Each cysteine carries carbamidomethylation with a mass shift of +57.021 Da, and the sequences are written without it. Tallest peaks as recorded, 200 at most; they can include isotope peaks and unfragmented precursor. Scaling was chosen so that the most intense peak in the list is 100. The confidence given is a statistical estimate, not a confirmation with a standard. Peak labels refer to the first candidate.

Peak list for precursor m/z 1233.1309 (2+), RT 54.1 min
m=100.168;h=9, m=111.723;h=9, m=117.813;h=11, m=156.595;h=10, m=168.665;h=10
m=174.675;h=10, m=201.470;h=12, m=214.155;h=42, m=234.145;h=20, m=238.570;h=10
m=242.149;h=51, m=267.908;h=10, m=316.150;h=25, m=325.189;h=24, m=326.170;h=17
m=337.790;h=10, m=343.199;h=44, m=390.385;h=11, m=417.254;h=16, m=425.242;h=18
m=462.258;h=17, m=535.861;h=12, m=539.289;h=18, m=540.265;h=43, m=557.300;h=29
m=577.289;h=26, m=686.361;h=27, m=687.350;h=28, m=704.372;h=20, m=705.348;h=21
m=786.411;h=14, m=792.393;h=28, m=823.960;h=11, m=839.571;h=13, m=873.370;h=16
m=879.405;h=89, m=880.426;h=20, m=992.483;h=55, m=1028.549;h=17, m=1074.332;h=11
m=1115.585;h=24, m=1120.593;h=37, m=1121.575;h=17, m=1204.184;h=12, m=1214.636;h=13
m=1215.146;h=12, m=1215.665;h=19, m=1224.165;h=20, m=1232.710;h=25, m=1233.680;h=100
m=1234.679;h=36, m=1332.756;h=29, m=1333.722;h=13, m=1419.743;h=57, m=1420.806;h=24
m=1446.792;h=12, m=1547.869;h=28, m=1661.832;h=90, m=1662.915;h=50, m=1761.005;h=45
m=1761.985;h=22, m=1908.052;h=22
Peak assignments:
ion	m/z
y(2) +SK	234.145
y(4) +VE	462.258
y(5) +D	577.289
y(6) +Q	705.348
y(8) +SS	879.405
y(9) +I	992.483
y(13)	1419.743
y(15) +NQ	1661.832
b(2) +QL	242.149
b(3) +T	343.199
b(5) +VD	557.300
b(6) +F	704.372
b(3)-H2O	325.189
b(3)-NH3	326.170
b(4)-NH3	425.242
b(5)-H2O	539.289
b(5)-NH3	540.265
b(6)-H2O	686.361
b(6)-NH3	687.350
b(7)-NH3	786.411
a(2)	214.155
int(TVD)	316.150
Possible peptides: {"QLTVDFVNQSVLQISSQDVESK selected as M+1": 0.90}
Modifications: none
Theoretical neutral mass: 2463.2493 Da
Share of listed intensity explained: 49%
Backbone bonds with an ion: 12 of 21
From protein: Nesprin-1 (SYNE1, Q8NF91)
Residues: 6964-6985
Species: Homo sapiens
Order not shown by the fragments: Q1-L2, V4-D5, N8-Q9, S10-Q13, V19-E20, S21-K22

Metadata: The specimen is from Homo sapiens. Protease for the digest: trypsin. Fragmentation was carried out by HCD.